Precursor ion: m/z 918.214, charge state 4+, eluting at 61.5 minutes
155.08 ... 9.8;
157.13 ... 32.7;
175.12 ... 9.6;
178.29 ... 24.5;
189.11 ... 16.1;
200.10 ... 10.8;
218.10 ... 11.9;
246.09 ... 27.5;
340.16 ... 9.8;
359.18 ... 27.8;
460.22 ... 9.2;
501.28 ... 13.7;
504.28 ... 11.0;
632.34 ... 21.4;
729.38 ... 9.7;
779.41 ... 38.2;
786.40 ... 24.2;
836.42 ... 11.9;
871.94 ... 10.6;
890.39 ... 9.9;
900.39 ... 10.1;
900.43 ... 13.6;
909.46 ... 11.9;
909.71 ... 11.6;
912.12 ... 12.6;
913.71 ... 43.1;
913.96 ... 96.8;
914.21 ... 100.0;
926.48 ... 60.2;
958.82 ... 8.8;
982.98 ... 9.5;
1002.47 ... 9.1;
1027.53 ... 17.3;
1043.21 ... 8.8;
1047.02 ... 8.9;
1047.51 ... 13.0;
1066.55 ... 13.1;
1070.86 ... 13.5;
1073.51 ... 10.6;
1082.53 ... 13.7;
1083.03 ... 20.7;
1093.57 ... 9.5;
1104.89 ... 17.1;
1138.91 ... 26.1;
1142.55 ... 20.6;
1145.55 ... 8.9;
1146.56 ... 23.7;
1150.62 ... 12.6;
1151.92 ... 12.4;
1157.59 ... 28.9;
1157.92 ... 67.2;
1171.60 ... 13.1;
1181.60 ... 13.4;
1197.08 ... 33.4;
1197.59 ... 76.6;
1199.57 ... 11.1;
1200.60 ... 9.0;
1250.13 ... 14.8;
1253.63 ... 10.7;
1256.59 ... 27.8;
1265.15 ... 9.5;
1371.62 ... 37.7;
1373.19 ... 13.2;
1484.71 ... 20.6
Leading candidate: AGAGTDAAIDSLKPYLDKGDIIIDGGN(+0.98)TFFQDTIR
Confidence in the match: 0.90
Modified residues: deamidation on N27
Formula: C162H253N41O56
Precursor neutral mass: 3668.827 Da
Peak labels:
- y1, 175.12
- b3, 200.10
- b5-H2O, 340.16
- y4, 504.28
- y5, 632.34
- y6, 779.41
- prec-H2O++++, 913.71
- prec-NH3++++, 913.96
- prec-NH3++++ iso1, 914.21
- y7, 926.48
- y8, 1027.53
- y29+++, 1066.55
- b22++, 1093.57
- y30+++, 1104.89
- y9, 1142.55
- y32+++, 1157.59
- y32+++ iso1, 1157.92
- b13, 1171.60
- y10, 1199.57
- y22++, 1250.13
- y11, 1256.59
- y12, 1371.62
- y13, 1484.71

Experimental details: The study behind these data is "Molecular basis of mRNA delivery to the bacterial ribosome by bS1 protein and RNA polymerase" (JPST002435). The biological source of the sample is Escherichia coli. The proteins underwent trypsin digestion. The measurements used Orbitrap Fusion Lumos as the mass spectrometer and HCD for fragmentation.